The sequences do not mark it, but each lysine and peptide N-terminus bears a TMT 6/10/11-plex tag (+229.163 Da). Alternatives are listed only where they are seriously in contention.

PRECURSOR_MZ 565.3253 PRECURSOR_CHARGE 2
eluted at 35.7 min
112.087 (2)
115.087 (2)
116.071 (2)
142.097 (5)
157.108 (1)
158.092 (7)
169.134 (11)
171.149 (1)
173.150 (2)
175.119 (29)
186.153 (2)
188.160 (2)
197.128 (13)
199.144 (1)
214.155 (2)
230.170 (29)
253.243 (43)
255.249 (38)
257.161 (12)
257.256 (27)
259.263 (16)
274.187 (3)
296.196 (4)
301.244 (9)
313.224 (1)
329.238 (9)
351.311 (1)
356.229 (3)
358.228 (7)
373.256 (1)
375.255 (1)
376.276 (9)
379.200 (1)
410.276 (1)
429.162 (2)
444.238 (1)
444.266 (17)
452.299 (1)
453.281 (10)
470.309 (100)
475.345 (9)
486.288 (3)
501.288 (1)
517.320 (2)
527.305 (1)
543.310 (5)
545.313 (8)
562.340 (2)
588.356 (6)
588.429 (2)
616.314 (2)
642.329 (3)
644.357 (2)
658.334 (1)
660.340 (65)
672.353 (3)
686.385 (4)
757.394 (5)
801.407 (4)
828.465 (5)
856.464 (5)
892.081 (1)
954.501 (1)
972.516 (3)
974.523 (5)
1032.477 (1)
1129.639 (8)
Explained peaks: 175.119 (y1 +R), 274.187 (y2 +V), 373.256 (y3 +V), 470.309 (y4 +P), 686.385 (y6 +TD), 801.407 (y7 +D), 329.238 (b1 +V), 444.266 (b2 +D), 545.313 (b3 +T), 660.340 (b4 +D), 757.394 (b5 +P), 856.464 (b6 +V), 157.108 (y1-H2O), 158.092 (y1-NH3), 257.161 (y2-NH3), 356.229 (y3-NH3), 452.299 (y4-H2O), 453.281 (y4-NH3), 527.305 (b3-H2O), 642.329 (b4-H2O), 301.244 (a1), 517.320 (a3), 828.465 (a6), 1129.639 (p), 169.134 (internal-PV-CO), 171.149 (internal-VV-CO), 197.128 (internal-PV), 199.144 (internal-VV), 296.196 (internal-PVV), 429.162 (internal-DTDP), 112.087 (immonium R-NH3), 230.170 (whole tag)
Plausible peptides:
  VDTDPVVR	near certain
Calculated monoisotopic mass: 1128.6342 Da | Mass error: +1.7 ppm | From protein: Uncharacterized protein (KIW84_046434, A0A9D5AVJ2) | Species: Pisum sativum | Order not fixed by the main ion series: none

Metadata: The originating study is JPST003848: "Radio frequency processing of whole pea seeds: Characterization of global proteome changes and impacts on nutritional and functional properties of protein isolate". The sample was prepared from Lathyrus oleraceus subsp. oleraceus. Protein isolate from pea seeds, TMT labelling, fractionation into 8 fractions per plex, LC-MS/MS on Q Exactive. Sample details: material: seed protein isolate. Proteins were cut into peptides with trypsin. Acquisition instrument: Q Exactive.